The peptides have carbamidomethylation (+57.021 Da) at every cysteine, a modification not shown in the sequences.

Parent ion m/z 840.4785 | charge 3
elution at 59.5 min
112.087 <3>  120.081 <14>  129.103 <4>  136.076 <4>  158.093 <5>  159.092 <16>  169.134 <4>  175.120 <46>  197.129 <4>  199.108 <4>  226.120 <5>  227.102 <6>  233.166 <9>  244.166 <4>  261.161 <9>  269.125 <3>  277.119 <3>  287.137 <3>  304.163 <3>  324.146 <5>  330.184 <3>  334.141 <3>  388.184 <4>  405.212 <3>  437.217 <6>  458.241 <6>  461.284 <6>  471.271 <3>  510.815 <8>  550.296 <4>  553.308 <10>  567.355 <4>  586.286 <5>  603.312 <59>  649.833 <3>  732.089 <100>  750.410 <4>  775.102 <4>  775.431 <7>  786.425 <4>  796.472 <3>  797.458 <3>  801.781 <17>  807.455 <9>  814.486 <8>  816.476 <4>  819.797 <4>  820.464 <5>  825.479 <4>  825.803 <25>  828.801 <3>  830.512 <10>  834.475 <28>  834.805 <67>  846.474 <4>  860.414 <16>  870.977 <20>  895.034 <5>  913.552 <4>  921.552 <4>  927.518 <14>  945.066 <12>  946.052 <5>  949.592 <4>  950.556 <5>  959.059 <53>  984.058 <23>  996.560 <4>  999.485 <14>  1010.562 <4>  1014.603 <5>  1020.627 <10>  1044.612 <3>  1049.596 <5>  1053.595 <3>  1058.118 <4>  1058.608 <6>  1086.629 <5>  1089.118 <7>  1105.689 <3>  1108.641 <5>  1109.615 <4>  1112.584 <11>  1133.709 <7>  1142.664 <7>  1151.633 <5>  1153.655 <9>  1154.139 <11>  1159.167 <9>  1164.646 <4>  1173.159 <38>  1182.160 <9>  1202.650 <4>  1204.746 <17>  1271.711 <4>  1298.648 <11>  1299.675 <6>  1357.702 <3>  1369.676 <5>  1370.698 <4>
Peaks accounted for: y19+++ 732.09, precursor-NH3+++ 834.81, y5 603.31, b17++ 959.06, y1 175.12, b21++ 1173.16, precursor-H2O+++ 834.48, y17++ 984.06, y15++ 870.98, b12 1204.75, Imm-W 159.09, y7 860.41, y16++ 927.52, y8-NH3 999.49, y9-NH3 1112.58, y10-NH3 1298.65, b5 553.31, b15++ 830.51, b10 1020.63, y21+++ 807.46, b10++ 510.82, y19-NH3++ 1089.12, y20+++ isotope 775.43, b11 1133.71, int(PE) 227.10, y1-NH3 158.09, y5-NH3 586.29, y11-NH3 1369.68, b20++ 1108.64, b19-NH3++ 1049.60, b17-NH3++ 950.56, b11++ 567.36, y12++ 750.41, a2 169.13, b2 197.13, y3-NH3 388.18, b9 949.59, y20+++ 775.10, b21-NH3++ 1164.65, b19++ 1058.12, int(PT) 199.11, y2-NH3 287.14, Imm-R-NH3 112.09, y10-NH3++ 649.83, y18-NH3++ 1053.60, y3 405.21, y2 304.16
Possible sequences: {"VPEARLLGLALAWLRQEPTTER": "near certain"}
Modifications: none; Elemental formula: C113H187N33O32; Calculated mass: 2518.4020 Da; Precursor mass error: +4.6 ppm; Cleavages seen: 15 of 21; Protein match: Kelch-like protein 34 (KLHL34, Q8N239); Protein positions: 191-212; Species: Homo sapiens; Order not shown by the fragments: A4-R5, G8-L9, W13-R15, Q16-E17, P18-T19

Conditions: Sample: Homo sapiens. The peptides come from proteins digested with trypsin. Peptides were fragmented with HCD.